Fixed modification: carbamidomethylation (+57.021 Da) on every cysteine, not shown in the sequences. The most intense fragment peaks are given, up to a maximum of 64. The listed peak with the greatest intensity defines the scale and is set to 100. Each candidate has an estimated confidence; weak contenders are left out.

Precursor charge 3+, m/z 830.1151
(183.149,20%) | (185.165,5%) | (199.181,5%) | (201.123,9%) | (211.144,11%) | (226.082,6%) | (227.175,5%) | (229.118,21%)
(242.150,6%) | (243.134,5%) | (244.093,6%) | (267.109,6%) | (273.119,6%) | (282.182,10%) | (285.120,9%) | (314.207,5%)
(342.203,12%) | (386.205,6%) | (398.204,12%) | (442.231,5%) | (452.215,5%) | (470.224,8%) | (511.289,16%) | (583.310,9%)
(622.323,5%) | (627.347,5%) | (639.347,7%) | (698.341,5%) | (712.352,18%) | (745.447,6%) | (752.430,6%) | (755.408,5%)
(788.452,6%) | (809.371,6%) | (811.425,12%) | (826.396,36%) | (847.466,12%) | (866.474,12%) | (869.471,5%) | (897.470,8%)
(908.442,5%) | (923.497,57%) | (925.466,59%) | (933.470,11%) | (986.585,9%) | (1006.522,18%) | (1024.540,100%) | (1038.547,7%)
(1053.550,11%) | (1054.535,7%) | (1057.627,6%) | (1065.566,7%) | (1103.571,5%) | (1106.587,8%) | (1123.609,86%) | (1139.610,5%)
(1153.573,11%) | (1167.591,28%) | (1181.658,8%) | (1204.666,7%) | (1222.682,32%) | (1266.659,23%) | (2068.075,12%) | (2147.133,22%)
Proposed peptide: IDIPN[+0.9840]GSILENVVVTGNLQILEH
ID confidence: good, 95%
PTMs: deamidation on N5
Mass error: +0.6 ppm
Intensity explained: 68%
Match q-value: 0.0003
From protein: UTP--glucose-1-phosphate uridylyltransferase (UGP1, P32861)
Species: Saccharomyces cerevisiae
Order not shown by the fragments: I1-D2, P4-S7, L9-E10, E22-H23
Fragment ions: y2 = 285.120, y3 = 398.204, y4 = 511.289, y5 = 639.347, y6 = 752.430, y7 = 866.474, y8 = 923.497, y9 = 1024.540, y10 = 1123.609, y11 = 1222.682, y20 = 2147.133, b2 = 229.118, b3 = 342.203, b7 = 698.341, b8 = 811.425, b10 = 1053.550, b11 = 1167.591, b12 = 1266.659, y2-18 = 267.109, y5-17 = 622.323, y10-17 = 1106.587, y11-18 = 1204.666, y20-17(2+) = 1065.566, a2 = 201.123, a3 = 314.207, internal IP-28 = 183.149, internal IL-28 = 199.181, internal IP = 211.144, internal EN-18 = 226.082, internal IL = 227.175, internal LQ = 242.150, internal LE = 243.134, internal EN = 244.093, internal TGN = 273.119, internal TGNL = 386.205, internal ENVV = 442.231, internal PN[+0.9840]GSI = 470.224, internal PN[+0.9840]GSIL = 583.310

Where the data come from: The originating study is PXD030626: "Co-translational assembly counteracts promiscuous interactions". The biological material was derived from Saccharomyces cerevisiae. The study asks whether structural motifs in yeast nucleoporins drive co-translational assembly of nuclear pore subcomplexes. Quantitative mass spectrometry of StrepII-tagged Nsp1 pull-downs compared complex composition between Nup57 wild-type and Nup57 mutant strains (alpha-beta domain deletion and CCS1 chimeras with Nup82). Conditions of this sample: material: affinity pull-down eluate. Peptides were generated by digestion with trypsin. MS/MS acquired on Orbitrap Fusion Lumos. Multiply charged fragments may be listed at their singly charged m/z, since the data were charge-deconvoluted.